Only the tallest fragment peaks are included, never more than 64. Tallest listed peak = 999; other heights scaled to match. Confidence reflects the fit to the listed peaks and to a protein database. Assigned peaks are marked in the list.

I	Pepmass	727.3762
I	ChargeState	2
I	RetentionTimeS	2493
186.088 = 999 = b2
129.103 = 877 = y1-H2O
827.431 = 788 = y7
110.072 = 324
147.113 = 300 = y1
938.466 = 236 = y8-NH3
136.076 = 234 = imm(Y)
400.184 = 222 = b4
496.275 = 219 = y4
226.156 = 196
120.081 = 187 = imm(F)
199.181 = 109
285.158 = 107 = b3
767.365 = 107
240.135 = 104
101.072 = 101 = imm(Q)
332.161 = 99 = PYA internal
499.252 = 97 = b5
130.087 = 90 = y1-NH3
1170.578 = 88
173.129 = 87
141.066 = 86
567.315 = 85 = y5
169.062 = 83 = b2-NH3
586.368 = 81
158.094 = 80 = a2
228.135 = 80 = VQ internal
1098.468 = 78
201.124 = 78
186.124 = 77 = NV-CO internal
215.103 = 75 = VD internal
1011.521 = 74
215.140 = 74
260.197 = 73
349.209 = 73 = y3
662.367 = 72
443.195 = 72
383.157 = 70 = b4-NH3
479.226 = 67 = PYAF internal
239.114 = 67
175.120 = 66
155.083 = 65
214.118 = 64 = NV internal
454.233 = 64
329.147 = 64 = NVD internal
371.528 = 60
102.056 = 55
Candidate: ANVDVQPYAFTTK
ID confidence: high
Not ruled out: none
Bond coverage: 9 of 12
Protein: Probable nucleolar GTP-binding protein 1 (nog1, Q54N72)
Protein positions: 191-203
Protein's organism: Dictyostelium discoideum

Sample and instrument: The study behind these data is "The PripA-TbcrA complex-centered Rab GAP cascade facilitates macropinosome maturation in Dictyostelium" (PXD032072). Organism(s): Dictyostelium discoideum. Anti-GFP immunoprecipitation from cell lysates, SDS-PAGE, lane cut into three slices, in-gel trypsin digestion; Easy-nLC1000 C18 120 min gradient, Q Exactive top-15 DDA HCD. Protein digestion was performed with trypsin. Acquisition details: instrument Q Exactive, fragmentation HCD.